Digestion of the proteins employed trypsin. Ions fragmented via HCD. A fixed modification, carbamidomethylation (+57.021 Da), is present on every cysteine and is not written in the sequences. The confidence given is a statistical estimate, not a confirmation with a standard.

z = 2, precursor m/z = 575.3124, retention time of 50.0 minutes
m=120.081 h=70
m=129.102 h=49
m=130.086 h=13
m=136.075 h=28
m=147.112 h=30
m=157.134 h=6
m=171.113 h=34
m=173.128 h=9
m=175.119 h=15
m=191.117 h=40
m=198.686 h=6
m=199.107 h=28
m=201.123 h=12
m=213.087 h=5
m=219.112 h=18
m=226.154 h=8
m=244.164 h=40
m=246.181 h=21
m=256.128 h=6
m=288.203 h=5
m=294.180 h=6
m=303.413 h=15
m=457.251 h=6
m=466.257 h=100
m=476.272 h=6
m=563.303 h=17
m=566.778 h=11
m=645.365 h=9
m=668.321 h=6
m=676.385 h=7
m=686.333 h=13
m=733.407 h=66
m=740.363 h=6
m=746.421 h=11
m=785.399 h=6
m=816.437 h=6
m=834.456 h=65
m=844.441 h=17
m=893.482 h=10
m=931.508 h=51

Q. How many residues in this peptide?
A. 11 residues in total.

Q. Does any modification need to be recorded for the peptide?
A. Nope.

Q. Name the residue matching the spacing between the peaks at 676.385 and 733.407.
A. The residue matching the gap of 57.022 is glycine (G), residue mass 57.021.

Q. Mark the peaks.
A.
y9++ 466.257
imm F 120.081
y7 733.407
y8 834.456
y9 931.508
y1-H2O 129.102
a2 191.117
int GL 171.113
y1 147.112
int PT 199.107
y2 246.181
b2 219.112
y5 563.303
y1-NH3 130.086
int LS 201.123
int LS-CO 173.128
y6 676.385
y4 476.272
y9-H2O++ 457.251
int PTG 256.128

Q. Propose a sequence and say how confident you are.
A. {"FAPTGLSTEVK": 0.99}

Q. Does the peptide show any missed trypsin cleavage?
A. No missed cleavages.

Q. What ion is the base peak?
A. m/z 466.257 is due to y9++, that is, the last 9 residues (PTGLSTEVK), charge 2+.

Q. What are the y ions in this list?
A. y1, y2, y4, y5, y6, y7, y8 and y9.